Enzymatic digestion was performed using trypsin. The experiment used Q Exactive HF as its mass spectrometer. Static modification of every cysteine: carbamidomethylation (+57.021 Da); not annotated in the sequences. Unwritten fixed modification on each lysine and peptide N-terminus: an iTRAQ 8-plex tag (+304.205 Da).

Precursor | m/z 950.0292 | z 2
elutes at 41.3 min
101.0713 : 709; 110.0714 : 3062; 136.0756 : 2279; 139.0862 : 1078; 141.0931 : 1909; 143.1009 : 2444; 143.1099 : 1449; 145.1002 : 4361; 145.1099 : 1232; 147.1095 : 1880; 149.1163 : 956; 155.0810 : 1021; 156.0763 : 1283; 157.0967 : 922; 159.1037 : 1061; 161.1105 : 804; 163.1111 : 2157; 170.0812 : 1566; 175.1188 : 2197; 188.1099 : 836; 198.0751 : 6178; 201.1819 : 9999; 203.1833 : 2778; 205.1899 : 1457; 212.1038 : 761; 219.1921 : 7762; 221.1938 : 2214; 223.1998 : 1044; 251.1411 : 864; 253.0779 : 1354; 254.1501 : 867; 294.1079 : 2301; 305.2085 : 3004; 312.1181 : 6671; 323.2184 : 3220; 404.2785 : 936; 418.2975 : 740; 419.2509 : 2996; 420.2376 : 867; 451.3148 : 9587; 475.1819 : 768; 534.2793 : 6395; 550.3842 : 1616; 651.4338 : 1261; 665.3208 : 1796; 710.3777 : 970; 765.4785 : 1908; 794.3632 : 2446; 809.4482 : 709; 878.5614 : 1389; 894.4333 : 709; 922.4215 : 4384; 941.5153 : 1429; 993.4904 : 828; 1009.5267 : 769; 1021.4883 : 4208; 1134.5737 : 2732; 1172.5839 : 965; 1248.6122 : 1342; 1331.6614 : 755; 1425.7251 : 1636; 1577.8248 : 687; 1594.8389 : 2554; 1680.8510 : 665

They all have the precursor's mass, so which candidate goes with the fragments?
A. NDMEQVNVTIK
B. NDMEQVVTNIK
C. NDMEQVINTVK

The peptide is NDMEQVINTVK (C).

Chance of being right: 99%
Interpreted peaks: 451.3148 is y1 +K; 550.3842 is y2 +V; 651.4338 is y3 +T; 765.4785 is y4 +N; 878.5614 is y5 +I; 419.2509 is b1 +N; 534.2793 is b2 +D; 665.3208 is b3 +M; 794.3632 is b4 +E; 922.4215 is b5 +Q; 1021.4883 is b6 +V; 1134.5737 is b7 +I; 1248.6122 is b8 +N; 1331.6614 is b9-H2O; 993.4904 is a6; 941.5153 is precursor-NH3²⁺; 101.0713 is imm Q